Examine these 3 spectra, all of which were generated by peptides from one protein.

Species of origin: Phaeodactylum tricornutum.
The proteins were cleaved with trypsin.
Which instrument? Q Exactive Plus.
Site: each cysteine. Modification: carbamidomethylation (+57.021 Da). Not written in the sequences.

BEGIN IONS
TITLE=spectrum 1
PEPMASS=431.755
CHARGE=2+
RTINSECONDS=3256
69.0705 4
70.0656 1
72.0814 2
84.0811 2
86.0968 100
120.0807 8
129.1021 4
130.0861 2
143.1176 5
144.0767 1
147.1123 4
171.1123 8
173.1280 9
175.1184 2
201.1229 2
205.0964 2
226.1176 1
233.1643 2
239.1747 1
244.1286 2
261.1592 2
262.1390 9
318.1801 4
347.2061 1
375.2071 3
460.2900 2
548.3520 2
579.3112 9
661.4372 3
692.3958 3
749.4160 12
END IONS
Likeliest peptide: IGLFGLDK [confident, 99%]
Fragment ions:
y1: 147.1123
y2: 262.1390
y5: 579.3112
y6: 692.3958
y7: 749.4160
b2: 171.1123
y1-H2O: 129.1021
y1-NH3: 130.0861
y2-H2O: 244.1286
a2: 143.1176
FG internal: 205.0964
LF-CO internal: 233.1643
LF internal: 261.1592
GLF internal: 318.1801
K-NH3 immonium: 84.0811
L/I immonium: 86.0968
F immonium: 120.0807

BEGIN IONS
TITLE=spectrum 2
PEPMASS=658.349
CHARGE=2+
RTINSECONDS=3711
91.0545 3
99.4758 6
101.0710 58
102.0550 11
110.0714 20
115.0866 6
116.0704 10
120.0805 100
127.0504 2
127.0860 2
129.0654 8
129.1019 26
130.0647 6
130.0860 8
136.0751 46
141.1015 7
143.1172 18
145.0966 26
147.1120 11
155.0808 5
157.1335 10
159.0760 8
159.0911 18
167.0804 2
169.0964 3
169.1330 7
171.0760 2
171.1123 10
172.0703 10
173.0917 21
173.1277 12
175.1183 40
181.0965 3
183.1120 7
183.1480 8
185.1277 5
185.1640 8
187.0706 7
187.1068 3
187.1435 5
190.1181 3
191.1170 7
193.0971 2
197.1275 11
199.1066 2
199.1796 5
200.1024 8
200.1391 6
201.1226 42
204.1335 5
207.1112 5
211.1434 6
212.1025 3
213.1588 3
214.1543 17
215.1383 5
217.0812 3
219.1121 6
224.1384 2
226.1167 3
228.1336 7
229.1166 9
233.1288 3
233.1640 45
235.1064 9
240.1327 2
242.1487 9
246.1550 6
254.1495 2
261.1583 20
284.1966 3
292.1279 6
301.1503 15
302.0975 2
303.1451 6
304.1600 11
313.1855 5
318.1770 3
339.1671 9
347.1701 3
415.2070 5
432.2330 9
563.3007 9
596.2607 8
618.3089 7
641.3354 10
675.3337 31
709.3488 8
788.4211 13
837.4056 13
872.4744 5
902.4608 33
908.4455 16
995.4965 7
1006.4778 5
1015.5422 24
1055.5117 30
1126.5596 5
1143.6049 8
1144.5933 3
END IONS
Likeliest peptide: TAQLNLGWWAR [confident, 99%]
Fragment ions:
y1: 175.1183
y2: 246.1550
y3: 432.2330
y4: 618.3089
y5: 675.3337
y6: 788.4211
y7: 902.4608
y8: 1015.5422
y9: 1143.6049
b2: 173.0917
b3: 301.1503
y3-NH3: 415.2070
b2-H2O: 155.0808
a2: 145.0966
AQL internal: 313.1855
Q immonium: 101.0710
W immonium: 159.0911

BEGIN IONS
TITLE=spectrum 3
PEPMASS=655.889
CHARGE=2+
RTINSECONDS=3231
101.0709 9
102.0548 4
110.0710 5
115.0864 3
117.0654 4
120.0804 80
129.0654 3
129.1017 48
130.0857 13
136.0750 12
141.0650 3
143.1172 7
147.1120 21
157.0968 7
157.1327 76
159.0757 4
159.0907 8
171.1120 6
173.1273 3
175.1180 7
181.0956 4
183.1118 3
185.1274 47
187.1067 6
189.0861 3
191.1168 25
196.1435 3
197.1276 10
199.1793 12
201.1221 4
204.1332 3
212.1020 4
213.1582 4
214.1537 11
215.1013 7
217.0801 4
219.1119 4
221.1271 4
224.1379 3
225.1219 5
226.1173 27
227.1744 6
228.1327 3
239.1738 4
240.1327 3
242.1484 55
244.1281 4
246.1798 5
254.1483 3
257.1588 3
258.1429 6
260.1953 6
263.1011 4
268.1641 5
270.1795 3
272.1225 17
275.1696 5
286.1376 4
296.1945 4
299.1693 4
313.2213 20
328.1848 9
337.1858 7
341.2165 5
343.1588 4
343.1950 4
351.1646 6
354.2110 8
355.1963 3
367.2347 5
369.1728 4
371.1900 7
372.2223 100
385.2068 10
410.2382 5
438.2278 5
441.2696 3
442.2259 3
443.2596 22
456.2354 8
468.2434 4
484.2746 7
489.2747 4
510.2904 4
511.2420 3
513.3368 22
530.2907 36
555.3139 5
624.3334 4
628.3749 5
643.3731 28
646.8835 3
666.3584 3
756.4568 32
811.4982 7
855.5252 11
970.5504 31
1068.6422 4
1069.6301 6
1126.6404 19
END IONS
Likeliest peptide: ALGVDVLISAPQK [confident, 99%]
Fragment ions:
y1: 147.1120
y2: 275.1696
y3: 372.2223
y4: 443.2596
y5: 530.2907
y6: 643.3731
y7: 756.4568
y8: 855.5252
y9: 970.5504
y11: 1126.6404
b2: 185.1274
b3: 242.1484
b4: 341.2165
b6: 555.3139
y1-H2O: 129.1017
y1-NH3: 130.0857
y2-H2O: 257.1588
y2-NH3: 258.1429
y3-H2O: 354.2110
y3-NH3: 355.1963
b3-H2O: 224.1379
b5-H2O: 438.2278
a2: 157.1327
a3: 214.1537
a4: 313.2213
precursor-H2O^2: 646.8835
SA-H2O internal: 141.0650
LG-CO internal: 143.1172
GV internal: 157.0968
SA internal: 159.0757
LG internal: 171.1120
IS-CO internal: 173.1273
IS-H2O internal: 183.1118
VD-CO internal: 187.1067
LI-CO internal: 199.1793
IS internal: 201.1221
VL internal: 213.1582
VD internal: 215.1013
PQ internal: 226.1173
LI internal: 227.1744
LGV internal: 270.1795
GVD internal: 272.1225
DVL internal: 328.1848
GVDV internal: 371.1900
LGVD internal: 385.2068
DVLI internal: 441.2696
Q immonium: 101.0709

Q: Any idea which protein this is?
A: Alanine glyoxylate aminotransferase (PHATRDRAFT_49601, B7GB64).

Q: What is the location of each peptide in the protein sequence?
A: ALGVDVLISAPQK (260-272), TAQLNLGWWAR (351-361), IGLFGLDK (426-433).

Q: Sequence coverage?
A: 32 of 465 residues; coverage 7%.